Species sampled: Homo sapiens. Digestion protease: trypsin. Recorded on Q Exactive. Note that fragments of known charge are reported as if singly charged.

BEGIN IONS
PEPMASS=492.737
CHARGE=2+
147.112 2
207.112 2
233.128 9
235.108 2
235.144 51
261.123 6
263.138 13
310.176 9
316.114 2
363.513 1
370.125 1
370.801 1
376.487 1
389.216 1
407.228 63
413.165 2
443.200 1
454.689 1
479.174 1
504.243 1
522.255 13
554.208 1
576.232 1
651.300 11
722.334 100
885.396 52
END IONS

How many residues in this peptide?
It has 8 residues.

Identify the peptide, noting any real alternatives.
* VYAEDPYK - 99%

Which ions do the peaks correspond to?
147.112 (y1), 207.112 (YA-CO internal), 233.128 (PY-CO internal), 235.108 (YA internal), 235.144 (a2), 261.123 (PY internal), 263.138 (b2), 310.176 (y2), 316.114 (AED internal), 389.216 (y3-H2O), 407.228 (y3), 413.165 (AEDP internal), 443.200 (y7++), 479.174 (YAED internal), 504.243 (y4-H2O), 522.255 (y4), 651.300 (y5), 722.334 (y6), 885.396 (y7)

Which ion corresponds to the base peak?
mz=722.334; ion=y6; description=the last 6 residues (AEDPYK), charge 1+

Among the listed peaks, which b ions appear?
b2.

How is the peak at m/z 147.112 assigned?
mz=147.112; ion=y1; description=the last residue (K), charge 1+

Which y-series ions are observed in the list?
y1, y2, y3, y4, y5, y6 and y7.